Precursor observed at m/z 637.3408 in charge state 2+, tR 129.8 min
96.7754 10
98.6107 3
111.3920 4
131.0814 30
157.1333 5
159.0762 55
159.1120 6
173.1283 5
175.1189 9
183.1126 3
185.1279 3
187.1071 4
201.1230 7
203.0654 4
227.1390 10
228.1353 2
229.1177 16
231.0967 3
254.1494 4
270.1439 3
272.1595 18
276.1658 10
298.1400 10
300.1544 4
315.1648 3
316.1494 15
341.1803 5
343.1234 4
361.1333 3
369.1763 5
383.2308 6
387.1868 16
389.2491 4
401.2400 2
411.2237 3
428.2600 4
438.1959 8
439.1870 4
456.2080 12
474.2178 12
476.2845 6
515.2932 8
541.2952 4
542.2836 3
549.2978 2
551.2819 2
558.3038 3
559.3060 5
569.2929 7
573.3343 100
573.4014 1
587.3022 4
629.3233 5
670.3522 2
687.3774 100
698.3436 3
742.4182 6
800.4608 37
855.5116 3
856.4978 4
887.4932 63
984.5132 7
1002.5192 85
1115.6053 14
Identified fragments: 175.1189 y1 +R | 276.1658 y2 +T | 389.2491 y3 +L | 476.2845 y4 +S | 573.3343 y5 +P | 687.3774 y6 +N | 800.4608 y7 +I | 887.4932 y8 +S | 1002.5192 y9 +D | 1115.6053 y10 +L | 558.3038 y10++ | 159.0762 b2 +SA | 272.1595 b3 +L | 387.1868 b4 +D | 474.2178 b5 +S | 587.3022 b6 +I | 670.3522 y6-NH3 | 984.5132 y9-H2O | 549.2978 y10-H2O++ | 254.1494 b3-H2O | 369.1763 b4-H2O | 456.2080 b5-H2O | 569.2929 b6-H2O | 131.0814 a2 | 559.3060 a6 | 157.1333 internal-AL-CO | 173.1283 internal-SI-CO | 183.1126 internal-SI-H2O | 185.1279 internal-AL | 201.1230 internal-SI | 203.0654 internal-DS | 228.1353 internal-IN | 229.1177 internal-LD | 298.1400 internal-LDS-H2O | 300.1544 internal-ALD | 315.1648 internal-SIN | 316.1494 internal-LDS
Interpretation: SALDSINPSLTR
Est. probability: 99%
Measured neutral mass: 1272.667 Da | Cleavage: one end was not made by the enzyme | Order taken from the database: S1-A2

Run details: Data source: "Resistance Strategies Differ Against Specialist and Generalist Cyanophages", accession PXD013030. Sample details: organism: Synechococcus; treatment: cyanophage infection. For digestion, trypsin was used. Recorded with HCD fragmentation (instrument: Q Exactive).